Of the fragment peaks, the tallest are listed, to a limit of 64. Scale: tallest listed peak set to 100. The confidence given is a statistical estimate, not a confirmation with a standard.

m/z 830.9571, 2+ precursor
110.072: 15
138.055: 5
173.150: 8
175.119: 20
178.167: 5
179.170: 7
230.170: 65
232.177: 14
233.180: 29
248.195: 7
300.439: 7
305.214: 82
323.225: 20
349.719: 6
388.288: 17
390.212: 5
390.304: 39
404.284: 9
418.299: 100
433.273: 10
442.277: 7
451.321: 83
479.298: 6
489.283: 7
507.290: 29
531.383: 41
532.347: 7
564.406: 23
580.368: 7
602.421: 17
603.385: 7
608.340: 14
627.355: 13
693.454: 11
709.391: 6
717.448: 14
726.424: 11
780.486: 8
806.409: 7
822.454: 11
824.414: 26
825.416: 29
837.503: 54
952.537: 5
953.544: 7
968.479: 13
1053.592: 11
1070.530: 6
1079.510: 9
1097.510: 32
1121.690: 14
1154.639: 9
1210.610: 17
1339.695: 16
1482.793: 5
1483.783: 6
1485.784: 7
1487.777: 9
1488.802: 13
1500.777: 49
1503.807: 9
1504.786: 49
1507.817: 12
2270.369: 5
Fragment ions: 451.321 (y(1) +K[TMTpro]); 564.406 (y(2) +I); 693.454 (y(3) +E); 780.486 (y(4) +S); 837.503 (y(5) +G); 952.537 (y(6) +D); 1053.592 (y(7) +T); 1154.639 (y(8) +T); 507.290 (b(1) +[TMTpro]-W[Oxidation]); 608.340 (b(2) +T); 709.391 (b(3) +T); 824.414 (b(4) +D); 968.479 (b(6) +GS); 1097.510 (b(7) +E); 1210.610 (b(8) +I); 806.409 (b(4)-H2O); 1079.510 (b(7)-H2O); 479.298 (a(1)); 822.454 (precursor-NH3²⁺)
Leading candidate: [TMTpro]-W[Oxidation]TTDGSEIK[TMTpro] (confidence 90%)
Formula: C61[13C]14H119N13[15N]4O24 | Calculated mass: 1659.8965 Da | Matched intensity: 31% | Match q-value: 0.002 | Protein's organism: Homo sapiens | Order not shown by the fragments: none

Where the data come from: Sampled organism(s): Homo sapiens. The digestion used trypsin. Spectrometer: Q Exactive HF-X. Multiply charged fragments may be listed at their singly charged m/z, since the data were charge-deconvoluted.